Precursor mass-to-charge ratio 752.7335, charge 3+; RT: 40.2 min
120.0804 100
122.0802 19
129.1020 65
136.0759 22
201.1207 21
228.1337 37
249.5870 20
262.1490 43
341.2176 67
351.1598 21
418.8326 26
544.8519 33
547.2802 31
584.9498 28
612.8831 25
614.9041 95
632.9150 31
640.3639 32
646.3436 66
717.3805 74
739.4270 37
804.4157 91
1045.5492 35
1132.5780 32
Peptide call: K(+27.99)AIVAEVNEAASGALSAVVADSR
Est. probability: 45%
Alternatives: (+27.99)-KAIVAEVNEAASGALSAVVADSR 40%
Source protein: Large ribosomal subunit protein uL10 (rplJ, Q9KV32)
Taxon: Vibrio cholerae
Neutral mass: 2255.179 Da
Peak annotations (first sequence): 262.1490 (y2) | 547.2802 (y5) | 646.3436 (y6) | 717.3805 (y7) | 804.4157 (y8) | 1045.5492 (y11) | 1132.5780 (y12) | 228.1337 (b2) | 341.2176 (b3) | 640.3639 (b6) | 739.4270 (b7) | 129.1020 (a1) | 201.1207 (internal LS)

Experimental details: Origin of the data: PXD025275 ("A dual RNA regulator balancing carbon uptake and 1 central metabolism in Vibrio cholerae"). The sample was prepared from Vibrio cholerae O1 biovar El Tor str. N16961. Experimental condition: material: cell lysate immunoprecipitate; genotype: wild type with empty vector control; treatment: anti-FLAG pull-down; medium: LB; time: mid-log phase. Cleaved with trypsin. Which instrument and fragmentation? Q Exactive Plus and HCD.